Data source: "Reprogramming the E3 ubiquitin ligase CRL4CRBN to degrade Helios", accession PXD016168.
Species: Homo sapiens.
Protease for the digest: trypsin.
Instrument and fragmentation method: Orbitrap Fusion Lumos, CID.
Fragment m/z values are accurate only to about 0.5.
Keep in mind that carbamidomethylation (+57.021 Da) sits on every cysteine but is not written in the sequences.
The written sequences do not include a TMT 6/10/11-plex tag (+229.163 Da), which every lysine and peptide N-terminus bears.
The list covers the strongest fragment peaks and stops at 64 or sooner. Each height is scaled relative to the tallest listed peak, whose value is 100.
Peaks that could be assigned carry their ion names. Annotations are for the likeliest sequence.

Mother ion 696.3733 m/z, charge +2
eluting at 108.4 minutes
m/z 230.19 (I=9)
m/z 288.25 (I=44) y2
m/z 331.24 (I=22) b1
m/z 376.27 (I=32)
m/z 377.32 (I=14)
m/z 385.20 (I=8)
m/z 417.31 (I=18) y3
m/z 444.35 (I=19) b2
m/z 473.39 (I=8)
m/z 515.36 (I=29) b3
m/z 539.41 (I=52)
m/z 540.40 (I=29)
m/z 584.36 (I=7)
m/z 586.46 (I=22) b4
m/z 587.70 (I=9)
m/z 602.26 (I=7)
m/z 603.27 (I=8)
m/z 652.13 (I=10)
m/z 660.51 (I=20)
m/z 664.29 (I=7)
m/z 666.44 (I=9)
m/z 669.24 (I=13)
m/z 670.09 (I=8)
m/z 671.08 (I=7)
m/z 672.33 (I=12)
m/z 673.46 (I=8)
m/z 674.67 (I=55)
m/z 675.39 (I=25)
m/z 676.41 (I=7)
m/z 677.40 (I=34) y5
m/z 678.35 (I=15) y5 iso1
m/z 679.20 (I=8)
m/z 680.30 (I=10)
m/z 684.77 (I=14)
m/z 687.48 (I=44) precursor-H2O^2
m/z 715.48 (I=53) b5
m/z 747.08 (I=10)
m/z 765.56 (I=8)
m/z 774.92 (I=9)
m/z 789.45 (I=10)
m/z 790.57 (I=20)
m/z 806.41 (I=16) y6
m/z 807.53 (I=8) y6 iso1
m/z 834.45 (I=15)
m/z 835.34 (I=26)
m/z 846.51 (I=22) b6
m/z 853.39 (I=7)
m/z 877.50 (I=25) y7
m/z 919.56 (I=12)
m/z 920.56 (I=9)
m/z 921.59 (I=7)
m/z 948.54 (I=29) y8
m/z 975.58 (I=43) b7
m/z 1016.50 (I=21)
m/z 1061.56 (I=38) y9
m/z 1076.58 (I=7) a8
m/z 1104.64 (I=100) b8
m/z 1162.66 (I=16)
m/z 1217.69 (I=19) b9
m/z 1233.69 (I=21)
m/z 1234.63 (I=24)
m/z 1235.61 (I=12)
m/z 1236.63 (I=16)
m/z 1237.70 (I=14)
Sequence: TLAAEMQ[Deamidated]ELR (confidence 0.99)
Calculated monoisotopic mass: 1390.7329 Da | Mass error: -0.6 ppm | Explained intensity: 48% | Protein match: Cell cycle and apoptosis regulator protein 2 (CCAR2, Q8N163) | Taxon: Homo sapiens | Measured neutral mass: 1390.732 Da | Residues the ladder does not order: none